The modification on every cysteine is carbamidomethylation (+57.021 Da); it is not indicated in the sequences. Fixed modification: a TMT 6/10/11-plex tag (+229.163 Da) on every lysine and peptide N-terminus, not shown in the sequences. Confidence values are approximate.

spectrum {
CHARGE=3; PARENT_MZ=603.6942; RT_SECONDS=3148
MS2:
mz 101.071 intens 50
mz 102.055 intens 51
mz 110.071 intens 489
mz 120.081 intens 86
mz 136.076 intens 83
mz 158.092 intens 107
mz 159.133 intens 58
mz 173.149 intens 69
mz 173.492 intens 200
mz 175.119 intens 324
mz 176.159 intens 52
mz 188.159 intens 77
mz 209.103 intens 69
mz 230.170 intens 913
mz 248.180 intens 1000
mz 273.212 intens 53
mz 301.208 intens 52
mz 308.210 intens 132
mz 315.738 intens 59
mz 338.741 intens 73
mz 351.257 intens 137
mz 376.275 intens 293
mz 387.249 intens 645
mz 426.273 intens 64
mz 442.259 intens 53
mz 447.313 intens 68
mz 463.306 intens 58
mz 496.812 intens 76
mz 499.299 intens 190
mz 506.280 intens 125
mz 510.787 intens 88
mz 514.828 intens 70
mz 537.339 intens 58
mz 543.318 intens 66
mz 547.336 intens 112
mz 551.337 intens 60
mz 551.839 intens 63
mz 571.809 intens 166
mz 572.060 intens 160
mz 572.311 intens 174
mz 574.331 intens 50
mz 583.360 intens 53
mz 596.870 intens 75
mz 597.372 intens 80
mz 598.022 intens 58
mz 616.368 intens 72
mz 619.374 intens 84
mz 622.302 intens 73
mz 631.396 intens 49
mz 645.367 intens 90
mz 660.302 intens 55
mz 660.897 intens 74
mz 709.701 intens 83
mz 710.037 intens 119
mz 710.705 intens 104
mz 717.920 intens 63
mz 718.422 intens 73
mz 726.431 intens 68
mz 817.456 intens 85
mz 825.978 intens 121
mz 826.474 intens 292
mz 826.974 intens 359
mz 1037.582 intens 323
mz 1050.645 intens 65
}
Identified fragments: 175.119 is y1, 817.456 is y7, 496.812 is b4++, 547.336 is b5++, 596.870 is b6++, 660.897 is b7++, 717.920 is b8++, 158.092 is y1-NH3, 598.022 is precursor-NH3+++, 101.071 is immonium Q, 102.055 is immonium E, 136.076 is immonium Y, 230.170 is intact tag, 597.372 is b6++ 13C, 718.422 is b8++ 13C
Putative peptide: EKYLTVQNTVR (prob. 90%)
Molecular formula: C75[13C]8H139N19[15N]2O23
Mass error: +2.5 ppm
Share of listed intensity explained: 24%
Cleavages seen: 6 of 10
Protein: Acyl-CoA thioesterase 9 (ACOT9, A0A8W4FG64)
Position in protein: 121-131
Organism: Sus scrofa
Precursor neutral mass: 1808.061 Da

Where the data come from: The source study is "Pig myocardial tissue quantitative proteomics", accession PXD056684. The analysed material came from Sus scrofa domesticus. Myocardial proteins were digested with trypsin on 30K filters and labelled with TMT10plex. Peptides were separated on a 50 cm C18 nano-column with a 300 min gradient and analysed on an Orbitrap Fusion by DDA with HCD fragmentation. Recorded for this sample: strain: Large White; material: myocardial tissue. For digestion, trypsin was used. These are HCD spectra acquired on Orbitrap Fusion.